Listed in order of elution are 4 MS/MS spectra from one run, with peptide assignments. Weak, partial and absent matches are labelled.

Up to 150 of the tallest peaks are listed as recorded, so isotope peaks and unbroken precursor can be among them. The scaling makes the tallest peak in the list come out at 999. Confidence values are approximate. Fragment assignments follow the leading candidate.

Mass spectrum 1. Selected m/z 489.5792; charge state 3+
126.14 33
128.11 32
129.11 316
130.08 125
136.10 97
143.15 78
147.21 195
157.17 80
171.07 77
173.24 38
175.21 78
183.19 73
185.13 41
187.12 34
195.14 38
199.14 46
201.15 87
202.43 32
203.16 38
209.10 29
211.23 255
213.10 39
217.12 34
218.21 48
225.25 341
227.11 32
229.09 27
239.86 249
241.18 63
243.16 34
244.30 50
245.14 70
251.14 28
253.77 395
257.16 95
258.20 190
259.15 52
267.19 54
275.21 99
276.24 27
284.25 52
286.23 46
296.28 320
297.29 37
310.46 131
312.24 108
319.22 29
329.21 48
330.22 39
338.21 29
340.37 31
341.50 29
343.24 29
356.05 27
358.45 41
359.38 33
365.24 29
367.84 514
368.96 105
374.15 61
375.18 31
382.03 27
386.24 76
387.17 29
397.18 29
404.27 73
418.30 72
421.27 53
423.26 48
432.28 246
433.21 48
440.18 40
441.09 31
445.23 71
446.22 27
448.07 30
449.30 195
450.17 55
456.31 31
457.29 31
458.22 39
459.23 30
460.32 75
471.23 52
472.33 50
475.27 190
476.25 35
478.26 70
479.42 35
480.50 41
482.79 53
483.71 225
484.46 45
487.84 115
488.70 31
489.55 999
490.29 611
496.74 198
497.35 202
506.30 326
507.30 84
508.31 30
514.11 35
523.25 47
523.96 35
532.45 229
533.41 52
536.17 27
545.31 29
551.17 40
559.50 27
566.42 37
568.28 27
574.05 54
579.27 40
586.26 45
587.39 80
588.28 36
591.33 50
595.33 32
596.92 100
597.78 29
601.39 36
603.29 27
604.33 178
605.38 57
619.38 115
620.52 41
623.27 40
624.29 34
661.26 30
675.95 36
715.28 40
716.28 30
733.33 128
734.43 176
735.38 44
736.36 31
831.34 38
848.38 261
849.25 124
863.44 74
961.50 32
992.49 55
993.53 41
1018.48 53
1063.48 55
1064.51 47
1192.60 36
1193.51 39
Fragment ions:
147.21,y1 +K
275.21,y2 +Q
404.27,y3 +E
475.27,y4 +A
604.33,y5 +E
733.33,y6 +E
848.38,y7 +D
961.50,y8 +L
1018.48,y9 +G
199.14,b1 +(ac)-R
312.24,b2 +L
449.30,b3 +H
225.25,b3^2
506.30,b4 +G
253.77,b4^2
619.38,b5 +L
310.46,b5^2
734.43,b6 +D
367.84,b6^2
863.44,b7 +E
432.28,b7^2
992.49,b8 +E
496.74,b8^2
1063.48,b9 +A
532.45,b9^2
1192.60,b10 +E
596.92,b10^2
129.11,y1-18
257.16,y2-18
258.20,y2-17
457.29,y4-18
458.22,y4-17
586.26,y5-18
601.39,b5-18
523.25,b9-18^2
171.07,a1
284.25,a2
421.27,a3
483.71,precursor-18^3
450.17,b3 isotope
476.25,y4 isotope
507.30,b4 isotope
605.38,y5 isotope
620.52,b5 isotope
735.38,b6 isotope
849.25,y7 isotope
993.53,b8 isotope
1064.51,b9 isotope
Ranked matches:
1) (ac)-RLHGLDEEAEQK (fairly high)

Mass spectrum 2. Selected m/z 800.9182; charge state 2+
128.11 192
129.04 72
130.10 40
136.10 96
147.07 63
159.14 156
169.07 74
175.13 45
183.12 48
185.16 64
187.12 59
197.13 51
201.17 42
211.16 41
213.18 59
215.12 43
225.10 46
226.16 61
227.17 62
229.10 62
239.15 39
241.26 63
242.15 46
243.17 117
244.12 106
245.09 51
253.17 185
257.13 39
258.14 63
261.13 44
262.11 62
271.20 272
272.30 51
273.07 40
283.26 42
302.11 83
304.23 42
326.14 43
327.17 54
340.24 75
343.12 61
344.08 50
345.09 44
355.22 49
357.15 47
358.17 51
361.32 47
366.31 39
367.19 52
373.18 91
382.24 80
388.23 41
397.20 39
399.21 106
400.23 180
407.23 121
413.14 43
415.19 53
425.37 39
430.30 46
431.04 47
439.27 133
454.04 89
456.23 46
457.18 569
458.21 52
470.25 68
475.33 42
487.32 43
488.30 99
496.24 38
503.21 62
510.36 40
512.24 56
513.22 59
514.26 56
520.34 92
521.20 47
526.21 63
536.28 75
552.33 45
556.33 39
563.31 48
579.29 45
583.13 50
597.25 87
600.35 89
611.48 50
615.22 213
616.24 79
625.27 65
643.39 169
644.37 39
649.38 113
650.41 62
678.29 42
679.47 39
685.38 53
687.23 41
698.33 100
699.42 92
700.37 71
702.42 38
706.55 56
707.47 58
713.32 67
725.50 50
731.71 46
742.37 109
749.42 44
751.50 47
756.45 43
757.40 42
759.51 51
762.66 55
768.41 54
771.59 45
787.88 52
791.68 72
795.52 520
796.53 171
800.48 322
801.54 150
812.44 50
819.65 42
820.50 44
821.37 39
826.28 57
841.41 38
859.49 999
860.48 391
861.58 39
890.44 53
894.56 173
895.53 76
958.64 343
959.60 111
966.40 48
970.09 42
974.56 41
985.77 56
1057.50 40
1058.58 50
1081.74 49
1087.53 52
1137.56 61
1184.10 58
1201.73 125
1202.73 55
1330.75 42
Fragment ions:
147.07,y1 +K
407.23,y3 +M(ox)I
520.34,y4 +I
649.38,y5 +E
859.49,y7 +PL
958.64,y8 +V
1201.73,y10 +GW
1330.75,y11 +E
271.20,b2 +(ac)-LD
400.23,b3 +E
457.18,b4 +G
643.39,b5 +W
742.37,b6 +V
253.17,b2-18
382.24,b3-18
439.27,b4-18
625.27,b5-18
128.11,a1
615.22,a5
243.17,a2 or y2-17
159.14,immonium W
458.21,b4 isotope
644.37,b5 isotope
650.41,y5 isotope
860.48,y7 isotope
959.60,y8 isotope
1202.73,y10 isotope
Ranked matches:
1) (ac)-LDEGWVPLEIM(ox)IK (medium)

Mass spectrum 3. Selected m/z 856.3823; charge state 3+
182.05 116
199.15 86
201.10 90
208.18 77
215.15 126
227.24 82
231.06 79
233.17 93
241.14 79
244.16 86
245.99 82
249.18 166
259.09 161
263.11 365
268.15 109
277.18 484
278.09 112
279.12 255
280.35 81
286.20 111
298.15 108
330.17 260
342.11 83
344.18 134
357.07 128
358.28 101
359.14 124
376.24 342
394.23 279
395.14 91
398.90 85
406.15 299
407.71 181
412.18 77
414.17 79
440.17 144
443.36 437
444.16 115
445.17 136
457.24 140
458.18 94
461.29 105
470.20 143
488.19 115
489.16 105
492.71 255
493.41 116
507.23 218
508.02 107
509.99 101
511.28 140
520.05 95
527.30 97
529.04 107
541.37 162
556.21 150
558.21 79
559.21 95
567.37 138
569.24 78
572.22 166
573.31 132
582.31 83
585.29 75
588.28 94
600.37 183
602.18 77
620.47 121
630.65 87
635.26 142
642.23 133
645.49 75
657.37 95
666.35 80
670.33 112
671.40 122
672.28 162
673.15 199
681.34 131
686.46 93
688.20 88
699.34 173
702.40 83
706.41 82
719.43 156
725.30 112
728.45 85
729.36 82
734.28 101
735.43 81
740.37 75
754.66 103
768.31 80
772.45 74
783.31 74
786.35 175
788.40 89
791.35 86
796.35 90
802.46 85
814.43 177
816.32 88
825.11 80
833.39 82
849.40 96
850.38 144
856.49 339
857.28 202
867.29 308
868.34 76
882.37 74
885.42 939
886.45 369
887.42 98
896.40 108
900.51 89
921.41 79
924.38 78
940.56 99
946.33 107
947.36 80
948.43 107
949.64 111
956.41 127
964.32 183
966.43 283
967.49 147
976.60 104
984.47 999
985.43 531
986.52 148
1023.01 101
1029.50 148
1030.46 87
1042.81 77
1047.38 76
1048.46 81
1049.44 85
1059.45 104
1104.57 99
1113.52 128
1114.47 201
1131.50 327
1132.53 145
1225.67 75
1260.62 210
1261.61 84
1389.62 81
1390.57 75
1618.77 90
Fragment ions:
279.12,y2 +M(ox)I
394.23,y3 +D
507.23,y4 +L
620.47,y5 +L
850.38,y7 +DD
286.20,b2 +(ac)-DK
470.20,b4 +PS
527.30,b5 +G
642.23,b6 +D
814.43,b8 +TA
407.71,b8^2
885.42,b9 +A
443.36,b9^2
984.47,b10 +V
492.71,b10^2
1131.50,b11 +F
1260.62,b12 +E
1389.62,b13 +E
1618.77,b16 +GGD
645.49,y12-18^2
783.31,y14-18^2
268.15,b2-18
725.30,b7-18
796.35,b8-18
867.29,b9-18
966.43,b10-18
1113.52,b11-18
1114.47,b11-17
786.35,a8
395.14,y3 isotope
886.45,b9 isotope
985.43,b10 isotope
1132.53,b11 isotope
1261.61,b12 isotope
1390.57,b13 isotope
Ranked matches:
1) (ac)-DKPSGDTAAVFEEGGDVDDLLDM(ox)I (fairly high)

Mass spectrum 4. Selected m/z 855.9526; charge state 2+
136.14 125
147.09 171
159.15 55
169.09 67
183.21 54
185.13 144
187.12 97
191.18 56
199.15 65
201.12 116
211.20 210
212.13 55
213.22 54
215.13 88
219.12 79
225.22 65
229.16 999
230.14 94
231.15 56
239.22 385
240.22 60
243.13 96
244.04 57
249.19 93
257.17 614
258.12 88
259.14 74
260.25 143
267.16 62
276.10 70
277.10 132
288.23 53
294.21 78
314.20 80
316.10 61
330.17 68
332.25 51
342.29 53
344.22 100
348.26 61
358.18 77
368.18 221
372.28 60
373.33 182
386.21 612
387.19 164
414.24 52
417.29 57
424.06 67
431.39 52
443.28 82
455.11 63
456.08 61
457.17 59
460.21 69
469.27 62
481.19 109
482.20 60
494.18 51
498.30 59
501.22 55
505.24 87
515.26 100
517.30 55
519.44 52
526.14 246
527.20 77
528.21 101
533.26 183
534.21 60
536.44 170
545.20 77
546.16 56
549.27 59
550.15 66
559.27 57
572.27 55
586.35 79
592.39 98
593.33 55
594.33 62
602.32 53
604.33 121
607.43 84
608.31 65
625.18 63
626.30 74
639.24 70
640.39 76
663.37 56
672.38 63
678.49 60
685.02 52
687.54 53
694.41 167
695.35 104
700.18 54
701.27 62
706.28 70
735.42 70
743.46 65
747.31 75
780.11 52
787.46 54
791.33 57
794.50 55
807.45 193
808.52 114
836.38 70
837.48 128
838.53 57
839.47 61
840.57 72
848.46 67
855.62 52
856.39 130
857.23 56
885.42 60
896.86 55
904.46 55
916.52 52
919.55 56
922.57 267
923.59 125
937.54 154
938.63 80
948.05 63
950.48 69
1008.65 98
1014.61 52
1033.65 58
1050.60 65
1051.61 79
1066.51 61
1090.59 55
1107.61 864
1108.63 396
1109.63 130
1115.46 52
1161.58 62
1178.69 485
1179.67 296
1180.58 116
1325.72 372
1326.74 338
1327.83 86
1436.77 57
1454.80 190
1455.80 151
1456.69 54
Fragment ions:
147.09,y1 +K
260.25,y2 +L
373.33,y3 +L
536.44,y4 +Y
607.43,y5 +A
694.41,y6 +S
807.45,y7 +L
922.57,y8 +D
1050.60,y9 +Q
1107.61,y10 +G
1178.69,y11 +A
1325.72,y12 +F
1454.80,y13 +E
257.17,b2 +(ac)-TL
386.21,b3 +E
533.26,b4 +F
604.33,b5 +A
904.46,b8 +GQD
243.13,y2-17
1090.59,y10-17
1436.77,y13-18
239.22,b2-18
368.18,b3-18
515.26,b4-18
586.35,b5-18
229.16,a2
358.18,a3
505.24,a4
136.14,immonium Y
387.19,b3 isotope
534.21,b4 isotope
808.52,y7 isotope
923.59,y8 isotope
1108.63,y10 isotope
1179.67,y11 isotope
1326.74,y12 isotope
1455.80,y13 isotope
Ranked matches:
1) (ac)-TLEFAGQDLSAYLLK (medium)

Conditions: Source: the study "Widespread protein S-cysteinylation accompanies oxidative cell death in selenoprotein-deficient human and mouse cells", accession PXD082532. The study covers Homo sapiens and Mus musculus. Proteins were digested with trypsin. The mass spectrometer used was Orbitrap Fusion Lumos, with HCD as the fragmentation method. The fragment scans are low resolution (about ±0.5 m/z).